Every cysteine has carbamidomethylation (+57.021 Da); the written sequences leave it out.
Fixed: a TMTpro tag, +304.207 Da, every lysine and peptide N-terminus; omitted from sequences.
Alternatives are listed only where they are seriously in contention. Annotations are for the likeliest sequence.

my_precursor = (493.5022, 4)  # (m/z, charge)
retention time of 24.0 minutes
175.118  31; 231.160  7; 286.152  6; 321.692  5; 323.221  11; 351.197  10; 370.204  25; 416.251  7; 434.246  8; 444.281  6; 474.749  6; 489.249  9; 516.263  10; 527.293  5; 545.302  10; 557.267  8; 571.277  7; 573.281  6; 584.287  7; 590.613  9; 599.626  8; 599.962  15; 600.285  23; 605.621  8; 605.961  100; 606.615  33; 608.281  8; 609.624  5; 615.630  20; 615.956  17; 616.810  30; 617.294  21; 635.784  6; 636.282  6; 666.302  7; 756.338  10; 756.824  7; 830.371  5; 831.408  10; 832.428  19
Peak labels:
175.118 → y1
231.160 → b1^2
286.152 → y2-17
370.204 → b3^2
489.249 → prec-17^4
516.263 → y9^2
527.293 → y4-18
545.302 → y4
571.277 → b8^2
573.281 → y10^2
599.626 → b13^3
599.962 → b13^3 13C
608.281 → y11-17^2
Proposed sequence: RYDSNSGGEREIQR 99%
Mods: only the fixed ones; Molecular formula: C74[13C]7H132N26[15N]2O29; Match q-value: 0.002; Precursor neutral mass: 1969.980 Da; Residues the ladder does not order: Y2-D3, S6-G8, E9-R10, E11-Q13

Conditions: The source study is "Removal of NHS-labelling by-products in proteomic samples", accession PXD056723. Organisms in this study: Homo sapiens and Bos taurus. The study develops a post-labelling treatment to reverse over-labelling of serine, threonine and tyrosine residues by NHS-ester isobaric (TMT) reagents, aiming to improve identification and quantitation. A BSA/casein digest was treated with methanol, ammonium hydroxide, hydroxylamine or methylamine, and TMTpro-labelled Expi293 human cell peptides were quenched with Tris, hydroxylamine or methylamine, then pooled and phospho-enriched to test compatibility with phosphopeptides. The sample: strain: Expi293; material: cell line tryptic peptides; treatment: Tris quench. The sample was digested using trypsin. Instrument: Orbitrap Ascend (fragmentation by HCD).